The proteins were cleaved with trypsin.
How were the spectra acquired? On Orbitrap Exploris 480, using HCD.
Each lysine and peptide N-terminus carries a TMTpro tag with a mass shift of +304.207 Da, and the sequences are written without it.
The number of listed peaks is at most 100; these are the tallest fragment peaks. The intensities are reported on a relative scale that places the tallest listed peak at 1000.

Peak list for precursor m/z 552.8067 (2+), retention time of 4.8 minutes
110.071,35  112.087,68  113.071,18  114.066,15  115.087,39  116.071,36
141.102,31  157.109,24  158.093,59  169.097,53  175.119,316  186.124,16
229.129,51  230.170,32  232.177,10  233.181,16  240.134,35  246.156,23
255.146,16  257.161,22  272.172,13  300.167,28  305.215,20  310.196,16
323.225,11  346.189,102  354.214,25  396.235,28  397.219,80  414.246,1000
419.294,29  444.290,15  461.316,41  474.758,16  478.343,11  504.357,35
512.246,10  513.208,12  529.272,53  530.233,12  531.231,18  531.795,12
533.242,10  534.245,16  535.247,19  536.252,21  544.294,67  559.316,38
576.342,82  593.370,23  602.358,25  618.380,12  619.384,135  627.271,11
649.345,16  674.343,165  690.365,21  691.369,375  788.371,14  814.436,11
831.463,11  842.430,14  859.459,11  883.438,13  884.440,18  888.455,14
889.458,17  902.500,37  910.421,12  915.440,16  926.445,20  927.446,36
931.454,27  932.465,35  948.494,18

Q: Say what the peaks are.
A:
175.119 y1
246.156 y2
414.246 y4
529.272 y5
461.316 b1
576.342 b2
691.369 b3
859.459 b5
157.109 y1-H2O
158.093 y1-NH3
229.129 y2-NH3
300.167 y3-NH3
396.235 y4-H2O
397.219 y4-NH3
512.246 y5-NH3
627.271 y6-NH3
559.316 b2-NH3
674.343 b3-NH3
842.430 b5-NH3
831.463 a5
544.294 parent-NH3²⁺
141.102 internal-PA-CO
169.097 internal-PA
240.134 internal-PAA
112.087 imm(R-NH3)
305.215 tag ion

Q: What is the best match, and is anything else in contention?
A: RDDPAAR
Probability: 99%

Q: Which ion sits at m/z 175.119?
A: Ion: y1. m/z: 175.119. Corresponds to the last residue (R), charge 1+.

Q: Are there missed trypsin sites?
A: Missed after R1; count 1.